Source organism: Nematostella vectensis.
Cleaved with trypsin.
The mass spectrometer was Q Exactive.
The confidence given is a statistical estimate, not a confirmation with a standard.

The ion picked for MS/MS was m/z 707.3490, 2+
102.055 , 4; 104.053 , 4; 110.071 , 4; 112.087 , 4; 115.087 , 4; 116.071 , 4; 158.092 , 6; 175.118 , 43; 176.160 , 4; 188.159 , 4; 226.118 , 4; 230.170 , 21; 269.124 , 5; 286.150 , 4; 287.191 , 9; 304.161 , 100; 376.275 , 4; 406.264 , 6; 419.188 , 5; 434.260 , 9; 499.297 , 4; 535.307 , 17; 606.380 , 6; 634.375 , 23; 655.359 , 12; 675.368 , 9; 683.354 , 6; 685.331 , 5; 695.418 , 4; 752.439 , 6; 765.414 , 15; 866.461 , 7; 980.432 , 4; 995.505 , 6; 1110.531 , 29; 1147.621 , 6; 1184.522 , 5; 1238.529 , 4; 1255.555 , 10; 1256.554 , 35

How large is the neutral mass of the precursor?
Subtract 1.00728 from the m/z and multiply the result by 2: 1412.683 Da.

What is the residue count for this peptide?
10 residues long.

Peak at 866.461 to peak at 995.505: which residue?
Here the gap is 129.044, a match for glutamate (E) with its residue mass of 129.043.

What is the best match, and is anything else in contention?
1. [TMT6plex]-GFTVMTEDER	almost certain

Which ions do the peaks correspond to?
102.055,immonium E
104.053,immonium M
112.087,immonium R-NH3
158.092,y1-NH3
175.118,y1
230.170,tag ion
286.150,y2-H2O
287.191,b1
304.161,y2
406.264,a2
419.188,y3
434.260,b2
535.307,b3
606.380,a4
634.375,b4
765.414,b5
866.461,b6
980.432,y8
995.505,b7
1110.531,b8

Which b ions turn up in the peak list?
b1, b2, b3, b4, b5, b6, b7 and b8.